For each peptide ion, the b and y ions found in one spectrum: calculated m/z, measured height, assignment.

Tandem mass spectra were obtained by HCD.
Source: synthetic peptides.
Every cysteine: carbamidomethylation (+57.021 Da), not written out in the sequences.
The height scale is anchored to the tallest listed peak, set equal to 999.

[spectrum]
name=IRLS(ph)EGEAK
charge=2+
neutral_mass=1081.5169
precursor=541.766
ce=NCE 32
    Peak m/z          int        label
      936.42          200           b8
      865.38          470           b7
      700.25           50           y6
      533.26          210           y5
      404.21          140           y4
      270.19          110           b2
      218.15          999           y2
      147.11          789           y1

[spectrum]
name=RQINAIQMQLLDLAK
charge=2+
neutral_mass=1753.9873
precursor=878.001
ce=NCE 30
    Peak m/z          int        label
     1608.89          270          b14
     1537.85          180          b13
     1424.77          999          b12
     1309.74          290          b11
     1196.66          300          b10
     1083.57          739           b9
      955.51          400           b8
      931.53          170           y8
      824.47          799           b7
      712.89          420        b12^2
      696.42          739           b6
      672.43          140           y6
      598.83          719        b10^2
      583.33          310           b5
      559.34          160           y5
      542.29          619         b9^2
      478.26          320         b8^2
      446.26          609           y4
      412.74          150         b7^2
      331.23          669           y3
      218.15          679           y2
      147.11          509           y1

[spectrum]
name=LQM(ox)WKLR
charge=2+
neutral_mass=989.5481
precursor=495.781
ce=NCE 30
    Peak m/z          int        label
      877.47          137           y6
      749.41          999           y5
      602.38          549           y4
      439.24          462         y6^2
      416.30          200           y3
      389.19          100           b3
      375.21          262         y5^2
      288.20          275           y2
      242.15          662           b2
      175.12          350           y1

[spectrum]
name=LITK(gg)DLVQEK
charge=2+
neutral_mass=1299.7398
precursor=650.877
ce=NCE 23
    Peak m/z          int        label
     1154.64           60           b9
     1074.58          539           y8
     1025.60           90           b8
      973.53          140           y7
      897.54          150           b7
      798.47           50           b6
      731.39          160           y6
      685.39           50           b5
      616.37           70           y5
      594.34          190         y9^2
      570.36           70           b4
      537.79          999         y8^2
      503.28           90           y4
      487.27           30         y7^2
      404.21          160           y3
      328.22           50           b3
      276.16           70           y2
      227.18          180           b2
      147.11           60           y1

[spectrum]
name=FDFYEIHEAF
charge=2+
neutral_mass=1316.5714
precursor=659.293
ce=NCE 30
    Peak m/z          int        label
     1170.51          140           y9
     1152.50           70           b9
     1081.46           40           b8
     1055.48          320           y8
      908.41          350           y7
      745.35          320           y6
      702.28           40           b5
      616.31          200           y5
      541.23           40         b8^2
      503.22          549           y4
      454.71           50         y7^2
      410.17          280           b3
      263.10          999           b2
      237.12           60           y2
      166.09          250           y1

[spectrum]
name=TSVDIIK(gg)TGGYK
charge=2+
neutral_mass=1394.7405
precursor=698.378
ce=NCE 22
    Peak m/z          int        label
     1207.67          120          y10
     1108.60          659           y9
      993.57          310           y8
      972.54          110           b8
      880.49          999           y7
      871.49          180           b7
      767.40          759           y6
      647.85          100        y11^2
      629.35          180           b6
      604.34          619        y10^2
      554.80          150         y9^2
      525.27          380           y5
      516.27          380           b5
      497.29           70         y8^2
      424.22          220           y4
      403.18          380           b4
      367.20           50           y3
      189.09          170           b2
      147.11          130           y1

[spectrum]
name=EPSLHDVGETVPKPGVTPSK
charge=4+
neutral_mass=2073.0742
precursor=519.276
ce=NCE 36
    Peak m/z          int        label
      910.54          240           y9
      813.48           50           y8
      685.39          999           y7
      648.86           30        y13^2
      620.35           10        y12^2
      588.34           70           y6
      555.83           30        y11^2
      549.96           20        y16^3
      531.31           10           y5
      505.31           50        y10^2
      455.77          230         y9^2
      432.25          100           y4
      407.25           60         y8^2
      343.20          140         y7^2
      331.20          380           y3
      304.18           10         y9^3
      234.14           70           y2
      166.10           10         y3^2
      147.11           70           y1

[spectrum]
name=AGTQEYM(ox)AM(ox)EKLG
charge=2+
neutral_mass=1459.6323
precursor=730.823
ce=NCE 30
    Peak m/z          int        label
     1231.53          170          y10
     1144.43          260          b10
     1103.47          999           y9
     1015.39          190           b9
      974.43          989           y8
      868.35          150           b8
      811.37          729           y7
      797.31          160           b7
      693.31          140        b12^2
      666.79          260        y11^2
      664.33          629           y6
      650.28          140           b6
      616.27          120        y10^2
      593.30          260           y5
      487.72          110         y8^2
      487.21          370           b5
      446.26          450           y4
      358.17          190           b4
      317.22          589           y3
      230.11          899           b3
      189.12          310           y2
      129.07          180           b2

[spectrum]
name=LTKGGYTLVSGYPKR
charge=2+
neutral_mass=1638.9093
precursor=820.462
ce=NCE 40
    Peak m/z          int        label
     1425.78          140          y13
     1297.69          999          y12
     1240.66          330          b12
     1183.65          180          y10
     1020.58          579           y9
      919.54          420           y8
      806.45          509           y7
      713.40          100        y13^2
      707.38          659           y6
      620.35          280           y5
      563.33          100           y4
      457.28           40           b5
      400.27          420           y3
      303.21           30           y2
      215.14          140           b2
      175.12          789           y1

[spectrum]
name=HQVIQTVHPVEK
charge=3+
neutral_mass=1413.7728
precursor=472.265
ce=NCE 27
    Peak m/z          int        label
      937.51           20           y8
      809.45           50           y7
      806.45           40           b7
      708.40           30           y6
      707.38           40           b6
      639.36           30        y11^2
      634.84           90        b11^2
      609.34           80           y5
      606.34           30           b5
      575.33           30        y10^2
      570.32           30        b10^2
      525.80           20         y9^2
      478.28           60           b4
      472.26          999         b8^2
      469.26           20         y8^2
      365.19           40           b3
      354.71           10         y6^2
      354.20           20         b6^2
      305.17           50         y5^2
      303.67           20         b5^2
      276.16           20           y2
      266.12           60           b2
      147.11           40           y1

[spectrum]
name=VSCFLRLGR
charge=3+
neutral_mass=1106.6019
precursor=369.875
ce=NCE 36
    Peak m/z          int        label
      761.48           30           y6
      614.41           30           y5
      504.77          999         y8^2
      461.26          350         y7^2
      381.24          270         y6^2
      345.22          440           y3
      307.71          120         y5^2
      251.17           40         y4^2
      232.14          190           y2
      187.11           60           b2
      175.12          929           y1

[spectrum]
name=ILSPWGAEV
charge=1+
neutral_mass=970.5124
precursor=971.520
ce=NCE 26
    Peak m/z          int        label
      854.44          200           b8
      745.35          450           y7
      725.40          190           b7
      658.32          999           y6
      654.36           90           b6
      597.34           80           b5
      561.27           40           y5
      411.26           20           b4
      375.19           20           y4
      314.21           20           b3
      227.18           20           b2

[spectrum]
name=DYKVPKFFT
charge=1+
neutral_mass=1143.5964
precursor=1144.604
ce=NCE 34
    Peak m/z          int        label
     1029.58           20           y8
     1025.55           60           b8
      878.48           80           b7
      866.51           20           y7
      738.42           80           y6
      639.35          999           y5
      603.31           30           b5
      542.30          110           y4
      506.26          509           b4
      414.20           50           y3
      407.19          130           b3
      279.10           50           b2

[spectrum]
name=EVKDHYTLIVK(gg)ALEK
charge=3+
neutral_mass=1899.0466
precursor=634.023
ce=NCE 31
    Peak m/z          int        label
     1128.70          150           y9
     1099.58          110           b9
     1027.65          220           y8
      986.49          130           b8
      914.57          549           y7
      873.41          100           b7
      836.48          939        y13^2
      801.48          999           y6
      714.91           60        y11^2
      702.41          679           y5
      609.30          150           b5
      493.75          130         b8^2
      460.28          310           y4
      457.79           90         y7^2
      437.21          190         b7^2
      401.25          150         y6^2
      389.24          120           y3
      305.15           60         b5^2
      276.16          110           y2
      229.12          340           b2
      147.11          340           y1